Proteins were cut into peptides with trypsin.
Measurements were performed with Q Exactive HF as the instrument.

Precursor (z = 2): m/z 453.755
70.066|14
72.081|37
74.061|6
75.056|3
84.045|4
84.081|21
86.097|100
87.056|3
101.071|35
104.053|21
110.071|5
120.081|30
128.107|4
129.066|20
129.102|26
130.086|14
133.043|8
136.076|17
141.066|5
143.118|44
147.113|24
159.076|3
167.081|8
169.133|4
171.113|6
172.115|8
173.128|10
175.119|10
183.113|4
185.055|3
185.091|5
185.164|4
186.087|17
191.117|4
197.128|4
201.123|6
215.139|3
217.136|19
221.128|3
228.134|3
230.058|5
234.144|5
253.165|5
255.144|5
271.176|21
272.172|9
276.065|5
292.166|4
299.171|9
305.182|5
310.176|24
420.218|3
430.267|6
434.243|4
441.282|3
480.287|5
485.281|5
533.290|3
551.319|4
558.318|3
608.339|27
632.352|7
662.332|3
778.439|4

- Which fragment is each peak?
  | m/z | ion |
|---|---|
| 147.113 | y1 |
| 310.176 | y2 |
| 551.319 | y5 |
| 608.339 | y6 |
| 778.439 | y8 |
| 129.066 | b2 |
| 186.087 | b3 |
| 299.171 | b4 |
| 129.102 | y1-H2O |
| 130.086 | y1-NH3 |
| 292.166 | y2-H2O |
| 101.071 | a2 |
| 271.176 | a4 |
| 143.118 | int(GI-CO) |
| 171.113 | int(GI) |
| 228.134 | int(GIG) |
| 84.081 | imm. K-NH3 |
| 86.097 | imm. L/I |
| 136.076 | imm. Y |

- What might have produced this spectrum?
  1) GAGIGAGIYK	99%

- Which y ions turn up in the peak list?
  y1, y2, y5, y6 and y8.

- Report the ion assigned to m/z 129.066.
  The peak at m/z 129.066 is assigned to b2, which represents the first 2 residues (GA), charge 1+.